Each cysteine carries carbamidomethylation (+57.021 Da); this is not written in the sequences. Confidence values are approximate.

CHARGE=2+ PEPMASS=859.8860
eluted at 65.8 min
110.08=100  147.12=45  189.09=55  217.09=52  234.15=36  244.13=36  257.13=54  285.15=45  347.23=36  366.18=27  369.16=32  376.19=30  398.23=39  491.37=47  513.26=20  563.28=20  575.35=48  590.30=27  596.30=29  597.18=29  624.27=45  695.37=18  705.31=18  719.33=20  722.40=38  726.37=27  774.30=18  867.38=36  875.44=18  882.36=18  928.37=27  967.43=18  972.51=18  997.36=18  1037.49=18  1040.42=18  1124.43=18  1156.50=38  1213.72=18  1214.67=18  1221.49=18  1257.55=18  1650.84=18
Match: SEGDNEDLHFLDTVK
How sure: highly likely, 90%
PTMs: none
Molecular formula: C73H111N19O29
Monoisotopic mass: 1717.7795 Da
Precursor error: -12.8 ppm
Backbone bonds with an ion: 6 of 14
Source protein: Fumarate reductase flavoprotein subunit (frdA, O06913)
Residues: 61-75
Species: Helicobacter pylori
Precursor neutral mass: 1717.757 Da
Residues the ladder does not order: S1-E2, G3-H9, T13-V14
Assigned peaks: {"147.12": "y1", "347.23": "y3", "575.35": "y5", "722.40": "y6", "217.09": "b2", "997.36": "b9", "1257.55": "b11", "189.09": "a2"}

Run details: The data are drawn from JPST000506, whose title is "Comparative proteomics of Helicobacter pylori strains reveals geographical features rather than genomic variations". Sample conditions: organism: Helicobacter pylori. Enzyme used for proteolysis: trypsin.